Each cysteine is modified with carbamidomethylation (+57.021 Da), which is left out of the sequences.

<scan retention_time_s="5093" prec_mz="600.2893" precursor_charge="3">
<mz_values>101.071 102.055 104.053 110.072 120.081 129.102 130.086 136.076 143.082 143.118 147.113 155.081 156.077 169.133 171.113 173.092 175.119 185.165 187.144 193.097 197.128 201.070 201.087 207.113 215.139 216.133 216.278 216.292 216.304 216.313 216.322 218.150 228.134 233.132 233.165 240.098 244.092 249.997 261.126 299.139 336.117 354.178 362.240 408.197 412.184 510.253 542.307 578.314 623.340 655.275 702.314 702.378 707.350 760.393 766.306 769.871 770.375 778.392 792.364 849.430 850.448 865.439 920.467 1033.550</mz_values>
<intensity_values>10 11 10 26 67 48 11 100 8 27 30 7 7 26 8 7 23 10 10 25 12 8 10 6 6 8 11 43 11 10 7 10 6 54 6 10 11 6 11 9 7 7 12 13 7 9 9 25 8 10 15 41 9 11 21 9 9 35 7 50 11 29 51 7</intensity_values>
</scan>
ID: M[Oxidation]IFDDQLAAAESESKK
Estimated probability: 99%
Not ruled out: none found
Formula: C76H123N19O29S | Matched intensity: 45% | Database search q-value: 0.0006 | Order taken from the database: M1-I2, D4-Q6, S12-E13, S14-K15
Peak identities:
- imm(F), 120.081
- a2, 233.132
- y9, 920.467
- y8, 849.430
- y1-H2O, 129.102
- y7, 778.392
- y1, 147.113
- y5, 578.314
- b6, 766.306
- b3, 408.197
- y3, 362.240
- b2-CH4SO, 197.128
- imm(E), 102.055
- b2, 261.126
- y1-NH3, 130.086
- imm(M), 104.053
- imm(Q), 101.071
- y6, 707.350
- y14²⁺+i, 770.375
- y14²⁺, 769.871
- y10, 1033.550
- y6²⁺, 354.178

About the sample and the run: The sample: organism: microbial mat metagenome (Epsilon- and Gammaproteobacteria); material: filamentous microbial biofilm; setting: shallow-water marine gas vent, about 3 m depth; extract: total protein, Laemmli buffer and urea, in-gel trypsin digest; method: label-free nanoLC-MS/MS, C18, Q Exactive HF, data-dependent acquisition. Digestion was done with trypsin.